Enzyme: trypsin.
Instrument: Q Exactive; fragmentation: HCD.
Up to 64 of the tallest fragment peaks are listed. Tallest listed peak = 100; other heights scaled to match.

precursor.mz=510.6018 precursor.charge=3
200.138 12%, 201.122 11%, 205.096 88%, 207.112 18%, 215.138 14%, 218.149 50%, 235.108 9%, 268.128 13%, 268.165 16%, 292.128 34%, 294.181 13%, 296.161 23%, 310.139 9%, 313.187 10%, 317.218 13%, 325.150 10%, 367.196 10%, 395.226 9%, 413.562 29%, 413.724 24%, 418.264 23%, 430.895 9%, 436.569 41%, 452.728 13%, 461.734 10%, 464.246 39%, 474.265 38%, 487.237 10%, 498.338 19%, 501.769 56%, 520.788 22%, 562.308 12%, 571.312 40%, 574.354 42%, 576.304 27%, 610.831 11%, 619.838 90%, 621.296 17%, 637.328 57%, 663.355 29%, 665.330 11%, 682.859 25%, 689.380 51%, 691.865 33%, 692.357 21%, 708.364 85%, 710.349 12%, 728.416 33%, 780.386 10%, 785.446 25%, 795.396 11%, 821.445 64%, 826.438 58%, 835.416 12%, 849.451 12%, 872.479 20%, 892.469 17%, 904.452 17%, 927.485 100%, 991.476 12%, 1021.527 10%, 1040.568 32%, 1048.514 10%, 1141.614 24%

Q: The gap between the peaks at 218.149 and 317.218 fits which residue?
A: Gap: 99.069 | Match: valine (V) | Residue mass: 99.068

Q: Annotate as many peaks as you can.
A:
218.149	y2
317.218	y3
418.264	y4
574.354	y6
689.380	y7
826.438	y8
413.724	y8²⁺
927.485	y9
464.246	y9²⁺
1040.568	y10
520.788	y10²⁺
1141.614	y11
571.312	y11²⁺
619.838	y12²⁺
413.562	y12³⁺
663.355	y13²⁺
691.865	y14²⁺
205.096	b2
292.128	b3
200.138	y2-H2O
201.122	y2-NH3
562.308	y11-H2O²⁺
610.831	y12-H2O²⁺
682.859	y14-H2O²⁺
215.138	TI internal

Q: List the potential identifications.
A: FGSPTITHDGVTVAK
Match probability: 99%